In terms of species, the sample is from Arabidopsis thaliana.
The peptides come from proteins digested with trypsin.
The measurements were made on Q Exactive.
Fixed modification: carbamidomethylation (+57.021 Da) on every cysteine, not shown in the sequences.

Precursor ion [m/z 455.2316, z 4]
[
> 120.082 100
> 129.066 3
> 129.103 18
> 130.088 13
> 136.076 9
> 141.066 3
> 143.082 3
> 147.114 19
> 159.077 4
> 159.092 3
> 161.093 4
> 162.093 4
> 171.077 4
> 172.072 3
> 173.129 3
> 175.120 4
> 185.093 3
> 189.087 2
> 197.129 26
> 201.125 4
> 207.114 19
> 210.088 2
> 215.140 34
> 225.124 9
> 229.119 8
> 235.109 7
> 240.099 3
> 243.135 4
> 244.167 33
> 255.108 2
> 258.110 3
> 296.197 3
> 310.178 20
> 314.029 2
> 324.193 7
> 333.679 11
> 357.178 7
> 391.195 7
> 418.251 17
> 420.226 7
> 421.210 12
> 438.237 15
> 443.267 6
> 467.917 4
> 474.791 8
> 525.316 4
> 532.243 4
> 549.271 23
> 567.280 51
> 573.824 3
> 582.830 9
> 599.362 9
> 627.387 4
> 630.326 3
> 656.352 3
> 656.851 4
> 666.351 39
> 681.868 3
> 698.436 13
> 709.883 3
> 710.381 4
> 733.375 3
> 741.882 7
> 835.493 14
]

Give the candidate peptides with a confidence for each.
1. FSTGNM[Oxidation]DTLHVRPQAK (99%)

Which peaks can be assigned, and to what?
y_1 +K	147.114
y_4 +PQA	443.267
y_5 +R	599.362
y_6 +V	698.436
y_7 +H	835.493
y_7^2+	418.251
y_8^2+ +L	474.791
y_9^2+ +T	525.316
y_10^2+ +D	582.830
y_11^2+ +M[Oxidation]	656.352
y_13^2+ +GN	741.882
b_2 +FS	235.109
y_1-H2O	129.103
y_1-NH3	130.088
y_2-NH3	201.125
y_10-H2O^2+	573.824
y_13-CH4SO^2+	709.883
y_13-NH3^2+	733.375
a_2	207.114
imm. F	120.082
y_11^2+ 13C	656.851
y_13-CH4SO^2+ 13C	710.381

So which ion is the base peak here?
The signal at m/z 120.082 corresponds to imm. F, namely the immonium ion of phenylalanine.

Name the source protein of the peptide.
Insulin-degrading enzyme-like 1, peroxisomal (PXM16, O22941), residues 179 to 194 (other genes whose proteins hold it: 1).

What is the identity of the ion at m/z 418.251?
The signal at m/z 418.251 corresponds to y_7^2+, namely the last 7 residues (HVRPQAK), charge 2+.

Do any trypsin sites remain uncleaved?
There are none.